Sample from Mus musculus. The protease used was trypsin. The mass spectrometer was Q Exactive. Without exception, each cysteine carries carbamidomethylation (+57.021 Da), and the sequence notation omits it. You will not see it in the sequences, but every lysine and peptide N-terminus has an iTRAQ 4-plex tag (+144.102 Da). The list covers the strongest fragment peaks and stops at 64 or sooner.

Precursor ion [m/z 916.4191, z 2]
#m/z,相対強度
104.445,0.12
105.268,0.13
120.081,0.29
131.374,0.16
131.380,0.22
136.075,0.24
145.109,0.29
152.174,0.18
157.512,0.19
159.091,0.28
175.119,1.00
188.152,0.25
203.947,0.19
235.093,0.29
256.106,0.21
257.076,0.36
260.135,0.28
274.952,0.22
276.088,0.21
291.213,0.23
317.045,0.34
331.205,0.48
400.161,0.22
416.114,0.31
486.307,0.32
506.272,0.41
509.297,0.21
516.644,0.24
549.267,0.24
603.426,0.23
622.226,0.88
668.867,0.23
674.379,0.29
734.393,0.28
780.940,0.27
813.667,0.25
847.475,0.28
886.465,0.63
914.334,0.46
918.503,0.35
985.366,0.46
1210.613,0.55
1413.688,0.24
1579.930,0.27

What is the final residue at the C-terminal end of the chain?
R, that is, arginine.

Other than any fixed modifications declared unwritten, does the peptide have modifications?
None to report.

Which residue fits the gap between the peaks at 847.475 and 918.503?
The interval measures 71.028 and matches alanine (A), residue mass 71.037.

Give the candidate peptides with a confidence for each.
{"DCSDYEALVEMISR": "99%"}

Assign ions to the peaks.
136.075	Imm-Y
145.109	intact tag
175.119	y(1)
260.135	b(1)
506.272	y(4)
622.226	b(4)
734.393	y(6)
847.475	y(7)
914.334	b(6)
918.503	y(8)
985.366	b(7)
1210.613	y(10)

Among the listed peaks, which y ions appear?
y1, y4, y6, y7, y8 and y10.

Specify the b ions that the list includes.
b1, b4, b6 and b7.

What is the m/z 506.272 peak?
m/z: 506.272 | Ion: y(4) | Description: the last 4 residues (MISR), charge 1+

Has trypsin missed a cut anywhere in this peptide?
Zero.